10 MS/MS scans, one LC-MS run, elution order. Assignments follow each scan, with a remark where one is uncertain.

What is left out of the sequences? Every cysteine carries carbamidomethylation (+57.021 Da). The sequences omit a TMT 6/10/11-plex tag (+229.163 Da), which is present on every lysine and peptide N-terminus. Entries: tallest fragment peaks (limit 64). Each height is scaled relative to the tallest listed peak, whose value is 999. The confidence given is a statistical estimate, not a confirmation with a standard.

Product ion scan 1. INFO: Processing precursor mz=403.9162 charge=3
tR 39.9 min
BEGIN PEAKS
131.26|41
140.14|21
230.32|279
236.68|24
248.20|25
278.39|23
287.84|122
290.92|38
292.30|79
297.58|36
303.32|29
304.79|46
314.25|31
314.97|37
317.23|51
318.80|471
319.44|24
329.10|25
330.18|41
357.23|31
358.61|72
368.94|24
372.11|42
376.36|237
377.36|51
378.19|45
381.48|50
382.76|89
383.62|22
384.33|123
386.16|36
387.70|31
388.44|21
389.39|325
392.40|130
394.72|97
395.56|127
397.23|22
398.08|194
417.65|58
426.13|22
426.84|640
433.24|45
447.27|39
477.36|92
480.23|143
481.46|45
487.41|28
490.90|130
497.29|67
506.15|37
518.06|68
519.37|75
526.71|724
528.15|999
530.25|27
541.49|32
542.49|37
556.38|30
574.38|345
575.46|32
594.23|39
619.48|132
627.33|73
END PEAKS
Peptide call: not identified
Precursor neutral mass: 1208.727 Da

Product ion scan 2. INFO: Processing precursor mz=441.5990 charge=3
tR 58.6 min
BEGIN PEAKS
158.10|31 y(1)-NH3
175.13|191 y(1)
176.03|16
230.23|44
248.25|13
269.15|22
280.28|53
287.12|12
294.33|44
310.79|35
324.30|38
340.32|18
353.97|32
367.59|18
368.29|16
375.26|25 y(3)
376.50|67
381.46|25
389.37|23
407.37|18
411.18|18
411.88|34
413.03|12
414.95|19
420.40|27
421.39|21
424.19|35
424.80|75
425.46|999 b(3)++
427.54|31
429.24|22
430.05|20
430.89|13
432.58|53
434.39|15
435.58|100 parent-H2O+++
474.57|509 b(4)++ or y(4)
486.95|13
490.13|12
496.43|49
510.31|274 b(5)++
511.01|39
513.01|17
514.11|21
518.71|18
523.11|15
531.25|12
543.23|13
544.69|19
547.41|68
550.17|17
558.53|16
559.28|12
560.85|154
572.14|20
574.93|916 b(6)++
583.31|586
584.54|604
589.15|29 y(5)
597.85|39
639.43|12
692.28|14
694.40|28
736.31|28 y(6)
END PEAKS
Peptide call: KFDVAER 95%
Organism: Paratrimastix pyriformis
Precursor neutral mass: 1321.775 Da

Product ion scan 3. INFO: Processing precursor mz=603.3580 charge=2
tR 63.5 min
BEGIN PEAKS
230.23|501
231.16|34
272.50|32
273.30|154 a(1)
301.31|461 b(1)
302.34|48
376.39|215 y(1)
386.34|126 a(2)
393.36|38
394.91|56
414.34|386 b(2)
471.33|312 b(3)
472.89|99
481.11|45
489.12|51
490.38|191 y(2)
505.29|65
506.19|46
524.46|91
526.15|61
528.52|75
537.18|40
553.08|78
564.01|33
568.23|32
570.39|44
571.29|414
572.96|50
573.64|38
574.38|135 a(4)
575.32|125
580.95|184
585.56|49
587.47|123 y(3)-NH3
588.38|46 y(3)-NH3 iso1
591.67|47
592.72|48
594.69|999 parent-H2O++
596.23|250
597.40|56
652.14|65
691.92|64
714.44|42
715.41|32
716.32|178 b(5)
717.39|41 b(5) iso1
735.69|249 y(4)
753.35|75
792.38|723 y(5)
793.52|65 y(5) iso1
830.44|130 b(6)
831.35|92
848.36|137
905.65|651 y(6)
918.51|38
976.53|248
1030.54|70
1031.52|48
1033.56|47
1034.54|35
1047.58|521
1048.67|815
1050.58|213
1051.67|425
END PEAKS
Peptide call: ALGMNNK 60%
Precursor neutral mass: 1204.701 Da

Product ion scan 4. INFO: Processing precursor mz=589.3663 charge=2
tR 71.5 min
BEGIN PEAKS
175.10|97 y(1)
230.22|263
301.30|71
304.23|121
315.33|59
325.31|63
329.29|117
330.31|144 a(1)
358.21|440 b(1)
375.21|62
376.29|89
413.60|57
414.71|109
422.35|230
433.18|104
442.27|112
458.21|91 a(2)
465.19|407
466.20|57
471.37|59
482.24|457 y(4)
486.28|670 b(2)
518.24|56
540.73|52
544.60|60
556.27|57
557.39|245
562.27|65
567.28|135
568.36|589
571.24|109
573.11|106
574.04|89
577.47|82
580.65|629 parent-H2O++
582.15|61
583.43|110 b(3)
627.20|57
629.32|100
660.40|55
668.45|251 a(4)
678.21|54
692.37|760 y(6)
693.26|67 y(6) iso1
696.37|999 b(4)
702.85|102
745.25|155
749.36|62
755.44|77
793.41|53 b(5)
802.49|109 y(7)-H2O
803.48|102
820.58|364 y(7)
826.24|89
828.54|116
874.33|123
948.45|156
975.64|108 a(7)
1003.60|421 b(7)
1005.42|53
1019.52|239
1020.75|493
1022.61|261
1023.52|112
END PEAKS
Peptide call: QQPLPPLR 85%
Organism: Paratrimastix pyriformis
Precursor neutral mass: 1176.718 Da

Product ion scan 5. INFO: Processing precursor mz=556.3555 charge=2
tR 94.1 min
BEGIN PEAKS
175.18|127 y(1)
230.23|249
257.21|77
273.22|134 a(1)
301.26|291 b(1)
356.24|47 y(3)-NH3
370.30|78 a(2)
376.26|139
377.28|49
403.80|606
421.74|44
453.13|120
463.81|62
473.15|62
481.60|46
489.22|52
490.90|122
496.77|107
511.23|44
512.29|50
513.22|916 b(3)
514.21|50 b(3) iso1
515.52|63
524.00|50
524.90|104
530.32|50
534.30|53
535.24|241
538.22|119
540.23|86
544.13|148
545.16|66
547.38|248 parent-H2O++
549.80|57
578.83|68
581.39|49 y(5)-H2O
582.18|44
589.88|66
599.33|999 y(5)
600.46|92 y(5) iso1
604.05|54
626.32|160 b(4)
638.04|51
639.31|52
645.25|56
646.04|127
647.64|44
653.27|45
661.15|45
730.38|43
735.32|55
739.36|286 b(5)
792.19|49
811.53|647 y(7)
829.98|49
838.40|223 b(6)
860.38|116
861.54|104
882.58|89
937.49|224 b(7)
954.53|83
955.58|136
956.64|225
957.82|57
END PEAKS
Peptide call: APDLIVVR 85%
Organism: Paratrimastix pyriformis
Precursor neutral mass: 1110.696 Da

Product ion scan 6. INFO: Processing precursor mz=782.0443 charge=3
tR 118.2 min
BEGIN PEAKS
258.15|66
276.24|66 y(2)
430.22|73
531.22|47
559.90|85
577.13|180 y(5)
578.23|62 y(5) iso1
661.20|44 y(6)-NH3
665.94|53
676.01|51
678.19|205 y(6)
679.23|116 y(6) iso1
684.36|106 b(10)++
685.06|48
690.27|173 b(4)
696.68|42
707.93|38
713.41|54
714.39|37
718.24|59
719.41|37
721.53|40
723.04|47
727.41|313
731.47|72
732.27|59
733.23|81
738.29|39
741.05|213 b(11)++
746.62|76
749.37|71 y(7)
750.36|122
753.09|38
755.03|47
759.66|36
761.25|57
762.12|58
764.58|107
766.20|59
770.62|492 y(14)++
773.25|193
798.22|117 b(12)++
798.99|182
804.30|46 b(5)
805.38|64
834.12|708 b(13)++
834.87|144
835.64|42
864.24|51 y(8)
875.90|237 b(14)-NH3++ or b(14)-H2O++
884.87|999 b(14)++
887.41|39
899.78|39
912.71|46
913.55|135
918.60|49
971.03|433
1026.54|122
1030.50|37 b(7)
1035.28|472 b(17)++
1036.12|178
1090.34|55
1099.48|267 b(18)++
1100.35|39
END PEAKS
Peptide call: FLEANPELHSLDATGDEQE 98%
Organism: Paratrimastix pyriformis
Precursor neutral mass: 2343.111 Da

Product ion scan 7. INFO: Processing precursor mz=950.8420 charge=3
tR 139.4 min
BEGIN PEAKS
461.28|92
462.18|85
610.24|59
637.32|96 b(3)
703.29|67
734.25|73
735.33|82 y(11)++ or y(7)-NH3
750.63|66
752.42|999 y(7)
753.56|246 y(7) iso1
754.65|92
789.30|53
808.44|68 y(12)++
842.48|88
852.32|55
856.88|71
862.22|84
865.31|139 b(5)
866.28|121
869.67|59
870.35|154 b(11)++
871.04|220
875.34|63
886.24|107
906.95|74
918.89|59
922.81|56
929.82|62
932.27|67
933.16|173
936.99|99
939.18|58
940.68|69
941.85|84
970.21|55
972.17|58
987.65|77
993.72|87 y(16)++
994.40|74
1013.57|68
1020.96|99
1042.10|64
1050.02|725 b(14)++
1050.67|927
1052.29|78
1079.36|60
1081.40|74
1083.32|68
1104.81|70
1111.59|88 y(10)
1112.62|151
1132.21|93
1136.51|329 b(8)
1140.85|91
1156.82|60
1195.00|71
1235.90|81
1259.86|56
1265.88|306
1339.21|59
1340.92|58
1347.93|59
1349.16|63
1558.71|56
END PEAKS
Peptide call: EYDLDTLGVFKPFDPTAPPNR 98%
Organism: Paratrimastix pyriformis
Precursor neutral mass: 2849.504 Da

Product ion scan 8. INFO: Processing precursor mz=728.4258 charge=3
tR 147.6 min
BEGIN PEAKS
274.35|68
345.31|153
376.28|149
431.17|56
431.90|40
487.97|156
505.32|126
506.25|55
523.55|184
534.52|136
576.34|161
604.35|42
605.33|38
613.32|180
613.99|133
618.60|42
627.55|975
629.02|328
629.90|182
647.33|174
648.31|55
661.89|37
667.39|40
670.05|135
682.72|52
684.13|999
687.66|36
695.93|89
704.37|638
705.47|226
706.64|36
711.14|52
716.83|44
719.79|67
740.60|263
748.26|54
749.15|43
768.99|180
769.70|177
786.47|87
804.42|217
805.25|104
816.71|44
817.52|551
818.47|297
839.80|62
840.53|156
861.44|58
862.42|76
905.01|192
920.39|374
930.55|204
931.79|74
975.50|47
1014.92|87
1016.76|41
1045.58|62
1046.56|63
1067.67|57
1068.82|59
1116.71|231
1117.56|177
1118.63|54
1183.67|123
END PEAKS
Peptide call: not identified
Precursor neutral mass: 2182.256 Da

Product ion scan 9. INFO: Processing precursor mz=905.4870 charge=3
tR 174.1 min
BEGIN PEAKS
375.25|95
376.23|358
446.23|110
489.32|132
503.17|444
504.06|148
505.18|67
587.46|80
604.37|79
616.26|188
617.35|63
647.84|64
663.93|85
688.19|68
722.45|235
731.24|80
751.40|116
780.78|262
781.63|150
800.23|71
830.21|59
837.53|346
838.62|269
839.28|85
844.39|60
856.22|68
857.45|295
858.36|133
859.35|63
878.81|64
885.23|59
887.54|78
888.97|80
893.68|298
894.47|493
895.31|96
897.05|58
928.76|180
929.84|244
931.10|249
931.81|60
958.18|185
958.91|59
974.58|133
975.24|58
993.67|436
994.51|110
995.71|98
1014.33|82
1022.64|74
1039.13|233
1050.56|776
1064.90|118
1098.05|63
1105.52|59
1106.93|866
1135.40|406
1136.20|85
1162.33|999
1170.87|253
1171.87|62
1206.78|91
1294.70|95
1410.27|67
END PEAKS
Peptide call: unassigned
Precursor neutral mass: 2713.439 Da

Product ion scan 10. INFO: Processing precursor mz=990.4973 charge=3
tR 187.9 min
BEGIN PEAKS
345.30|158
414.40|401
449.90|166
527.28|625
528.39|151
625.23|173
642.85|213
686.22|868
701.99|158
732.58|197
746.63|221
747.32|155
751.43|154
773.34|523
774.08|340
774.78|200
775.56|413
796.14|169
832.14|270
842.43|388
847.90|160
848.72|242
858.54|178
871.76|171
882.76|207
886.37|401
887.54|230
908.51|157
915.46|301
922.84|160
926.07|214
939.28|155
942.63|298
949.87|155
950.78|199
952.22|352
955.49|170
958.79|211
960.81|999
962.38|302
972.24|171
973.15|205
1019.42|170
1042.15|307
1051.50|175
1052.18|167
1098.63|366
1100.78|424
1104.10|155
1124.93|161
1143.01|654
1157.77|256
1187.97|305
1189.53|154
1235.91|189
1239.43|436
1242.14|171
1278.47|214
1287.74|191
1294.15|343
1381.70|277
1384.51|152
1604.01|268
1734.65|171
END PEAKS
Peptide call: not identified
Precursor neutral mass: 2968.470 Da

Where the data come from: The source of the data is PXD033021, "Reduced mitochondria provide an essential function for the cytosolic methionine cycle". Taxon: Paratrimastix pyriformis. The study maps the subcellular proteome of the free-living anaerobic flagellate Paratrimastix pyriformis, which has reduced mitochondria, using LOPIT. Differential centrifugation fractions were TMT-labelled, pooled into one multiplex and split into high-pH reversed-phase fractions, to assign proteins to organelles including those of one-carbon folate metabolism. The sample: material: cells; tmt channels: differential centrifugation subcellular fractions (LOPIT). Cleaved with trypsin. Peptides were fragmented with CID and the spectra were recorded on Orbitrap Fusion. Fragment masses are of low resolution, good to about 0.5 m/z.